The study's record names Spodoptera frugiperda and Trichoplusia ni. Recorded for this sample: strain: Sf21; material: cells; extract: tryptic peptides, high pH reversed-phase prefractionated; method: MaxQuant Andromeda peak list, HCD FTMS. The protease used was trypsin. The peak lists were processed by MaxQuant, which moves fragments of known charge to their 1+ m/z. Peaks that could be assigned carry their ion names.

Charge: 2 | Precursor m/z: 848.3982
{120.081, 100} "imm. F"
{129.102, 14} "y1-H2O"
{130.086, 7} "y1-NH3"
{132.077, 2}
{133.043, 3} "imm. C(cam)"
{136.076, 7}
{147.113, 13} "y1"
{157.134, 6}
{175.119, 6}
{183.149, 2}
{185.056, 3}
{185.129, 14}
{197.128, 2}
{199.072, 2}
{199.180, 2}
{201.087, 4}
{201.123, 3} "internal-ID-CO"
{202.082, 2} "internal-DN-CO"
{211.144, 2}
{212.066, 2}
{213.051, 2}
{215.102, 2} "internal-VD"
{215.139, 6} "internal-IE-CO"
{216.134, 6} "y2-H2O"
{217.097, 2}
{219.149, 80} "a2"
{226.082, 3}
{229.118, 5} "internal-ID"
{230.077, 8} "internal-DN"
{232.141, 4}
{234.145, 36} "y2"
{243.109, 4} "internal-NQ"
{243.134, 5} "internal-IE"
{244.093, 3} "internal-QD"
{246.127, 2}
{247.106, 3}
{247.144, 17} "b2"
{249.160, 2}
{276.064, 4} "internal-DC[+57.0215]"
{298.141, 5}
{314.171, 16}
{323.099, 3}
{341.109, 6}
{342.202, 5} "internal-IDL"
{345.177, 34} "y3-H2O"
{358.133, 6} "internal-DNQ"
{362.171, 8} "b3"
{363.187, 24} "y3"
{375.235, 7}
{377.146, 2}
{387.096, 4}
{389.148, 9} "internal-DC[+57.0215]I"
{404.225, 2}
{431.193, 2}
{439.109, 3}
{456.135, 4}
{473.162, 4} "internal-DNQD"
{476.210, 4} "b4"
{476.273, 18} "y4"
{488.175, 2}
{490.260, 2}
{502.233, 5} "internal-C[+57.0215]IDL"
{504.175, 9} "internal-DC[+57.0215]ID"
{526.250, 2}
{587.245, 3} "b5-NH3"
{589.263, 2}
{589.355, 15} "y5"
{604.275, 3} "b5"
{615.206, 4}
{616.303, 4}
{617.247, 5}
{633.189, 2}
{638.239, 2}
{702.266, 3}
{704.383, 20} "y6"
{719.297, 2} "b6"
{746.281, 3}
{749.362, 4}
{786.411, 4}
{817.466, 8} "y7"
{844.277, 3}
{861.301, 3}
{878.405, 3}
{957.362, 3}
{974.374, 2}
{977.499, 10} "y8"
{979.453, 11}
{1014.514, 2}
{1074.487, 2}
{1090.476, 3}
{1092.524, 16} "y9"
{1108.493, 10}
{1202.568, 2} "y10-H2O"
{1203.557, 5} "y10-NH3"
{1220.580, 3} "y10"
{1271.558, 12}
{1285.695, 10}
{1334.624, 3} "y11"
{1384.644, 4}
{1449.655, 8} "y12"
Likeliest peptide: FVDNQDC[+57.0215]IDLIESK (0.99)
Modified residues: carbamidomethylation on C7
Monoisotopic mass: 1694.7822 Da
Precursor mass error: -0.2 ppm
Observed mass: 1694.782 Da
Order taken from the database: F1-V2